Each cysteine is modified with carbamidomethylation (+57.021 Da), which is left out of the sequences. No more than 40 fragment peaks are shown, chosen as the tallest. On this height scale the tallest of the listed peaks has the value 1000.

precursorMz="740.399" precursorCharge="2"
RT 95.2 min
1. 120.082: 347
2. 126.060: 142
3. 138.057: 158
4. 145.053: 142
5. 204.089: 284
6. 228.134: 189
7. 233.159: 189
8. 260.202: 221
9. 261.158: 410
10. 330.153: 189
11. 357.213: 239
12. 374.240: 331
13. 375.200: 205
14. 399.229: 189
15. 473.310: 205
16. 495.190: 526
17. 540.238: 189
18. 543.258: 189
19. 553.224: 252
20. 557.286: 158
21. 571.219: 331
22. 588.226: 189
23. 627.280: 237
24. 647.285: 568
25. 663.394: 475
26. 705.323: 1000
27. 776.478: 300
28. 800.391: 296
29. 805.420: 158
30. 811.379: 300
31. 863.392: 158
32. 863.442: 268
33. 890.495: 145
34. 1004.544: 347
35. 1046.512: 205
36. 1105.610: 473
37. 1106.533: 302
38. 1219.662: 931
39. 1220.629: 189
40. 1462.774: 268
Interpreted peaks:
* 260.202 = y2 +LK
* 374.240 = y3 +N
* 473.310 = y4 +V
* 663.394 = y5 +W(+3.99)
* 776.478 = y6 +L
* 890.495 = y7 +N
* 1004.544 = y8 +N
* 1105.610 = y9 +T
* 1219.662 = y10 +N
* 261.158 = b2 +IF
* 375.200 = b3 +N
* 1220.629 = b10
* 357.213 = y3-NH3
* 800.391 = b7-NH3
* 228.134 = NL internal
* 120.082 = Imm-F
Likeliest peptide: IFNTNNLW(+3.99)VNLK - good
Chemical formula: C68H106N18O19
Calculated monoisotopic mass: 1478.7882 Da
Share of listed intensity explained: 45%
Residues whose order the peaks leave open: I1-F2, L11-K12

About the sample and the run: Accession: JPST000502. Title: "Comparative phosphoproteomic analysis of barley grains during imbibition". Recorded for this sample: organism: Hordeum vulgare; strain: Golden Promise; material: embryo; extract: phosphopeptide enrichment (HAMMOC, titania). The proteins underwent trypsin digestion. Instrument of acquisition: TripleTOF 5600.